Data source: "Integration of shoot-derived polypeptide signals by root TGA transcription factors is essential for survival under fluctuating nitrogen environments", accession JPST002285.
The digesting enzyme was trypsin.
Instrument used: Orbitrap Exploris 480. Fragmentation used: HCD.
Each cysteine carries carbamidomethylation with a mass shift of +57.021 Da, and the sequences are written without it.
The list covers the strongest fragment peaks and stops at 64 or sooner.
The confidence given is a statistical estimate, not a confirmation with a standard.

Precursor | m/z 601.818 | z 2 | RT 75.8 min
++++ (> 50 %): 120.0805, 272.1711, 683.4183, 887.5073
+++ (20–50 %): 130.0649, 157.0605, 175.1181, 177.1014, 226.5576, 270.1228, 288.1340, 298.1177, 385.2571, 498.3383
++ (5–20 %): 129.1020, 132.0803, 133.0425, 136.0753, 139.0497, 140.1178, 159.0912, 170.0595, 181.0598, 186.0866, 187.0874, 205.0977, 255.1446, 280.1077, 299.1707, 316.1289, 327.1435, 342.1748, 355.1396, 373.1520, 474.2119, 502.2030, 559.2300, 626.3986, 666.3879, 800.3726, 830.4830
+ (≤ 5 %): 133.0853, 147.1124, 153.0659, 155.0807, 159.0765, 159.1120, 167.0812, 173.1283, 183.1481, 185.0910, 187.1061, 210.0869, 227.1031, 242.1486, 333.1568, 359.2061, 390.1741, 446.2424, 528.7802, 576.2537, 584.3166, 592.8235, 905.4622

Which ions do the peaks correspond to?
- 175.12: y1
- 272.17: y2
- 385.26: y3
- 498.34: y4
- 626.40: y5
- 683.42: y6
- 830.48: y7
- 887.51: y8
- 316.13: b2
- 373.15: b3
- 255.14: y2-NH3
- 666.39: y6-NH3
- 528.78: y9-NH3^2
- 298.12: b2-H2O
- 355.14: b3-H2O
- 502.20: b4-H2O
- 559.23: b5-H2O
- 800.37: b7-H2O
- 288.13: a2
- 177.10: int GF-CO
- 186.09: int GQ
- 205.10: int GF
- 242.15: int QL
- 299.17: int GQL
- 333.16: int FGQ
- 390.17: int GFGQ
- 446.24: int FGQL
- 120.08: imm. F
- 159.09: imm. W

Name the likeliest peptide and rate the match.
EWGFGQLIPR
Confidence: very high, 99%

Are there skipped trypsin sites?
Zero.